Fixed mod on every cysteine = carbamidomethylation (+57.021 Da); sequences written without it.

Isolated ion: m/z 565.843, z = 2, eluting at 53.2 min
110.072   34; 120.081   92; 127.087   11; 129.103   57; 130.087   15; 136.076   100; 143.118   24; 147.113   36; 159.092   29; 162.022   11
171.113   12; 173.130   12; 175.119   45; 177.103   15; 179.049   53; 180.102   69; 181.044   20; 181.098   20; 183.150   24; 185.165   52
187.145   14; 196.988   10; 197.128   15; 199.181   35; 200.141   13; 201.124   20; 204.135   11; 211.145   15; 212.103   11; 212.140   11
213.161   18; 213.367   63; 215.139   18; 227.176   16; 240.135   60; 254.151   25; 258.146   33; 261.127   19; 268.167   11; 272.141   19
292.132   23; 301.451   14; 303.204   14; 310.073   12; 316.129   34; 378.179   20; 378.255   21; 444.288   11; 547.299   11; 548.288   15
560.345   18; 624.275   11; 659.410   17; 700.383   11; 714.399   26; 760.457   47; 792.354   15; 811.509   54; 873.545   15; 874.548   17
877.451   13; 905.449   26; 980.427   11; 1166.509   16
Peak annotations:
  147.113 y1
  204.135 y2
  303.204 y3
  560.345 y6
  659.410 y7
  760.457 y8
  873.545 y9
  258.146 b3
  129.103 y1-18
  130.087 y1-17
  240.135 b3-18
  874.548 y9 13C
ID: GSIITVGSIVGK - almost certain, 99%
Modified residues: none | Elemental formula: C50H91N13O16 | Monoisotopic mass: 1129.6707 Da | Explained intensity: 21% | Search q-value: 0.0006 | Protein: (3R)-3-hydroxyacyl-CoA dehydrogenase (hsd17b8, Q561S1) | Position in protein: 143-154 | Species: Danio rerio | Measured neutral mass: 1129.671 Da | Order taken from the database: G1-I3, G7-I9

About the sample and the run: This sample is of Danio rerio origin. The sample: material: gastrointestinal tract. The protease here was trypsin. Run on Q Exactive HF, fragmented with HCD.